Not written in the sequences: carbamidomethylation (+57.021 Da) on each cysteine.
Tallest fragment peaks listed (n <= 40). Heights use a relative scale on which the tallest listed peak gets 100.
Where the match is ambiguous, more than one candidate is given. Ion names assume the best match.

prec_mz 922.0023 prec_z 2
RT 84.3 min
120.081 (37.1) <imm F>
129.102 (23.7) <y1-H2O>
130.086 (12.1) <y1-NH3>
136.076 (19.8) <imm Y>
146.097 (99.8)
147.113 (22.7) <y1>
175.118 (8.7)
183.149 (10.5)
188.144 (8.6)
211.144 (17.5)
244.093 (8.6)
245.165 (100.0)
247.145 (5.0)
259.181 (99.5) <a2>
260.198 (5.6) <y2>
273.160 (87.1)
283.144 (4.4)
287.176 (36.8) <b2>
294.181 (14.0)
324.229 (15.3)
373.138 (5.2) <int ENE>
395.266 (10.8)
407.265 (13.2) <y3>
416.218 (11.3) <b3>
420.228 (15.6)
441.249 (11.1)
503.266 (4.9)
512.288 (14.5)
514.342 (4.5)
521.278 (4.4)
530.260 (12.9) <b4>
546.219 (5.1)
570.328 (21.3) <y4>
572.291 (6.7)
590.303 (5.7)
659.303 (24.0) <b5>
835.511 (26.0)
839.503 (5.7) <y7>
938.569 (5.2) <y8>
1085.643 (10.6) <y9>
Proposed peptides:
#1 (+26)-LFENEVFVGVIYFLK [90%]
PTMs: an acetaldehyde adduct on the N-terminus; Explained intensity: 43%; Cleavages seen: 11 of 14; Protein: DNA-directed RNA polymerase subunit beta (rpoB, Q73JJ7); Residues: 1021-1035; Precursor neutral mass: 1841.990 Da; Residues the ladder does not order: L1-F2, G9-I11

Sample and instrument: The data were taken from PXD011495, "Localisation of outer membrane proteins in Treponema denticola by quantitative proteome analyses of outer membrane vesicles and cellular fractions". Organism of origin: Treponema denticola ATCC 35405. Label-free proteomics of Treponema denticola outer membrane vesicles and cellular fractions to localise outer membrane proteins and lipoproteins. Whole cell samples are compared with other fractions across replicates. Proteins were proteolysed with trypsin. These are HCD spectra acquired on Q Exactive.